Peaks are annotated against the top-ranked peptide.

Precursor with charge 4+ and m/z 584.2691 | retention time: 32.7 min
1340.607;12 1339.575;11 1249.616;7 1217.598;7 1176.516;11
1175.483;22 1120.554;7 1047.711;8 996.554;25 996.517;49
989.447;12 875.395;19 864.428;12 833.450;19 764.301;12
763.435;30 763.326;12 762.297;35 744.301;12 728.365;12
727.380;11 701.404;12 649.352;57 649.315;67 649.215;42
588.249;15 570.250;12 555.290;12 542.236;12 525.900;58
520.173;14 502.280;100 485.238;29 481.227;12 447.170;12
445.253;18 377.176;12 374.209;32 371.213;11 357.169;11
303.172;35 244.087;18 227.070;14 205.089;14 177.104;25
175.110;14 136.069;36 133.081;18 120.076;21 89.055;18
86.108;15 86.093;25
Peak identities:
ion	m/z
y3 +GAR	303.172
y4 +A	374.209
y5 +A	445.253
y6 +G	502.280
y7 +F	649.352
y9 +AI	833.450
y10 +Y	996.517
b4	520.173
b5 +E	649.215
b6 +L	762.297
b7 +I	875.395
b10 +NEG	1175.483
y6-NH3	485.238
b6-H2O	744.301
First choice: M(ox)DEQELINEGYYAIFGAAGAR, secure
Molecular formula: C102H152N26O35S | Backbone bonds with an ion: 12 of 20 | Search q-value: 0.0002 | Organism: Helicobacter pylori | Precursor neutral mass: 2333.047 Da | Residues whose order the peaks leave open: M1-Q4, N8-G10, A13-I14, G19-R21

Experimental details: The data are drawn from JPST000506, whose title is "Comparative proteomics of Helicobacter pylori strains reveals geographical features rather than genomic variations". Experimental condition: organism: Helicobacter pylori. Enzyme used for proteolysis: trypsin.